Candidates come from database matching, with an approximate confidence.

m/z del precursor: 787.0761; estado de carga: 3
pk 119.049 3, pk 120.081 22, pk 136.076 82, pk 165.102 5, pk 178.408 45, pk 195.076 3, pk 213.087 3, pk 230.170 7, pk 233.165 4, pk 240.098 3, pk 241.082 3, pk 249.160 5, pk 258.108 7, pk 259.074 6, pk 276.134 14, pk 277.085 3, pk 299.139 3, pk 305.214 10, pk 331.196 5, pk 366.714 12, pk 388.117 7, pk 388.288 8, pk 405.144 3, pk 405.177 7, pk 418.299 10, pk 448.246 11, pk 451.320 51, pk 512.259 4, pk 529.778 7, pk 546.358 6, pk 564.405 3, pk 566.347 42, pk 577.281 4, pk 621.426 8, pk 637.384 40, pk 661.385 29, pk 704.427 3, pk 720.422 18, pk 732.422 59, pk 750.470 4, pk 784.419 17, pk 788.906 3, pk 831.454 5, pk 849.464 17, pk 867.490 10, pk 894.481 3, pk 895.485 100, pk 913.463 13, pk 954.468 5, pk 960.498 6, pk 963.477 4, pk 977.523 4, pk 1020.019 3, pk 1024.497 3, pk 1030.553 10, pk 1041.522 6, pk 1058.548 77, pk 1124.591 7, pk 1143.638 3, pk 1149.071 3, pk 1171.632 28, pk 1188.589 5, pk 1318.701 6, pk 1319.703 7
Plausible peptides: {"(+304.21)-LQDAYYIFQEM(+15.99)ADK(+304.21)": "99%"}
Elemental formula: C95[13C]14H165N19[15N]4O32S | Theoretical neutral mass: 2358.2063 Da | Error: +0.1 ppm | Matched intensity: 80% | From protein: Coatomer subunit epsilon (COPE, O14579) | Protein positions: 198-211 | Organism: Homo sapiens | Stretches of unproven order: none
What each peak is:
| m/z | ion |
|---|---|
| 895.485 | b5 |
| 136.076 | imm. Y |
| 1058.548 | b6 |
| 732.422 | b4 |
| 451.320 | y1 |
| 566.347 | y2 |
| 637.384 | y3 |
| 661.385 | b3 |
| 1171.632 | b7 |
| 120.081 | imm. F |
| 720.422 | y4-CH4SO |
| 784.419 | y4 |
| 849.464 | y5-CH4SO |
| 276.134 | internal FQ |
| 913.463 | y5 |
| 867.490 | a5 |
| 1030.553 | a6 |
| 418.299 | b1 |
| 305.214 | whole tag |
| 258.108 | internal QE |
| 1319.703 | b8 iso1 |
| 405.177 | internal FQE |
| 1124.591 | y7-CH4SO |
| 1041.522 | y6 |
| 546.358 | b2 |
| 259.074 | internal EM(+15.99)-H2O |
| 1318.701 | b8 |
| 1188.589 | y7 |
| 977.523 | y6-CH4SO |
| 512.259 | y6-H2O++ |
| 277.085 | internal EM(+15.99) |
| 1024.497 | y6-NH3 |
| 240.098 | internal QE-H2O |
| 405.144 | internal QEM(+15.99) |
| 1143.638 | a7 |
| 704.427 | a4 |

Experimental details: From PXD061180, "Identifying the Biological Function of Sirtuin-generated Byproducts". The sample originates from Homo sapiens. Sample conditions: strain: HCT116; material: cell lysate; extract: soluble fraction after 48-58 °C heat gradient; multiplexed treatments: water control, O-acetyl-ADP-ribose, ADP-ribose, nicotinamide, NAD, AMP (1 mM each). Digestion enzyme: trypsin. Instrument: Orbitrap Fusion Lumos, HCD.